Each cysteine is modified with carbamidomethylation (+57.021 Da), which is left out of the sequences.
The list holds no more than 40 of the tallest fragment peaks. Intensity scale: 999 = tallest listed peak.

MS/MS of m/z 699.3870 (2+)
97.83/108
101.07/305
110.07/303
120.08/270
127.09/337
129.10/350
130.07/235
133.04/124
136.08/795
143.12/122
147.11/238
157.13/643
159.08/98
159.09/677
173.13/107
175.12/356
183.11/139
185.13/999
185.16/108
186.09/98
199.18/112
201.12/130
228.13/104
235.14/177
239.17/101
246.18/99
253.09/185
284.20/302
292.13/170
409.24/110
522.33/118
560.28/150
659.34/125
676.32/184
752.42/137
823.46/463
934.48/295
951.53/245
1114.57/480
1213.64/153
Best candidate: ALVYQATELYVK
Assignment confidence: almost certain
PTMs: none | Formula: C66H104N14O19 | Monoisotopic mass: 1396.7602 Da | Mass error: -0.6 ppm | Backbone bonds with an ion: 8 of 11 | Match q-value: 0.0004 | Precursor neutral mass: 1396.759 Da | Order not shown by the fragments: A1-L2, Y4-Q5, T7-E8
Fragment ions: 101.07 (imm. Q), 129.10 (y1-18), 136.08 (imm. Y), 147.11 (y1), 157.13 (a2), 185.13 (b2), 246.18 (y2), 284.20 (b3), 292.13 (internal-YQ), 409.24 (y3), 522.33 (y4), 752.42 (y6), 823.46 (y7), 934.48 (y8-17), 1114.57 (y9), 1213.64 (y10)

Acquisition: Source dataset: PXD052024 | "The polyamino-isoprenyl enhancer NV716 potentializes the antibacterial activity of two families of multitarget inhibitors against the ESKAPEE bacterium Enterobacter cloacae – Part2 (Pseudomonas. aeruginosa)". Material from Pseudomonas aeruginosa BWHPSA046 was analysed. Digest: trypsin. MS/MS acquired on Q Exactive Plus. Peaks come from MaxQuant's processed lists, in which most multiply charged fragments are given as 1+.